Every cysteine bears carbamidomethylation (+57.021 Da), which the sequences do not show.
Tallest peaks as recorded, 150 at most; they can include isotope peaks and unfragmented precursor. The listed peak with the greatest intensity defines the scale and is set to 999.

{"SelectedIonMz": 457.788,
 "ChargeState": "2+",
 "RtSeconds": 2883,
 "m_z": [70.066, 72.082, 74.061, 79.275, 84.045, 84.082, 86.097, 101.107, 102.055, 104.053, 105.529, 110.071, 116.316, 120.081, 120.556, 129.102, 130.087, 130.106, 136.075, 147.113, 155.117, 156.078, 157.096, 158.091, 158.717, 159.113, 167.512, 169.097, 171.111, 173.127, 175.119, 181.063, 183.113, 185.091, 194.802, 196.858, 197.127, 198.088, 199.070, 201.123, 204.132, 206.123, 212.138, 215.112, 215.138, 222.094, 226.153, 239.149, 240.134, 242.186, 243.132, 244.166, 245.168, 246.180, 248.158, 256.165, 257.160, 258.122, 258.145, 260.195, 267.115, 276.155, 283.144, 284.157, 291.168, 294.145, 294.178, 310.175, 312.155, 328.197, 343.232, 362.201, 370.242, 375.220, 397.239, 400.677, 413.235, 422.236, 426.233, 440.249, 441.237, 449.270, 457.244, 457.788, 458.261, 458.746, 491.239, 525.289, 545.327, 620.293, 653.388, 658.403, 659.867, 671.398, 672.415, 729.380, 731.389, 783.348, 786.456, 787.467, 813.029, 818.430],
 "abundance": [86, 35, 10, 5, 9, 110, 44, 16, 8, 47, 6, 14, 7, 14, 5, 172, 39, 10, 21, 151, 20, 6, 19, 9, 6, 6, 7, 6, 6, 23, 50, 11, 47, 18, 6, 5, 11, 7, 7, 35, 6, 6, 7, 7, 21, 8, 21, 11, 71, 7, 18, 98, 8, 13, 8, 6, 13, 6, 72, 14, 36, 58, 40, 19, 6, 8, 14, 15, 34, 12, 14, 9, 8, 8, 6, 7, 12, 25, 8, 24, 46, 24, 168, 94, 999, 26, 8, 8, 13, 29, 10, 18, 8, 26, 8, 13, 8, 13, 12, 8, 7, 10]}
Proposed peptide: KQITTVPK, 99%
Modifications: none
Monoisotopic mass: 913.5597 Da
Intensity explained: 30%
Source protein: ATP-dependent RNA helicase ROK1 (ROK1, P45818)
Location: 526-533
Organism: Saccharomyces cerevisiae
Precursor neutral mass: 913.561 Da
Annotation:
- 147.113: y1
- 244.166: y2
- 343.232: y3
- 545.327: y5
- 658.403: y6
- 786.456: y7
- 257.160: b2
- 370.242: b3
- 671.398: b6
- 129.102: y1-H2O
- 130.087: y1-NH3
- 226.153: y2-H2O
- 239.149: b2-H2O
- 240.134: b2-NH3
- 653.388: b6-H2O
- 101.107: a1
- 449.270: parent-NH3²⁺
- 70.066: immonium P
- 72.082: immonium V
- 74.061: immonium T
- 84.045: immonium Q-NH3
- 84.082: immonium K-NH3
- 86.097: immonium L/I
- 130.106: y1-H2O isotope
- 245.168: y2 isotope
- 787.467: y7 isotope

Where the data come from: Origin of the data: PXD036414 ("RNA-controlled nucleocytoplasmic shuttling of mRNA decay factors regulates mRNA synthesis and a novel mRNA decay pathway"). In terms of species, the sample is from Saccharomyces cerevisiae. Sample details: treatment: anti-FLAG pull-down (bait Xrn1-FLAG); extract: SDS-PAGE in-gel tryptic digest. The protease here was trypsin. The fragmentation method was HCD, and the measurements were made on Q Exactive.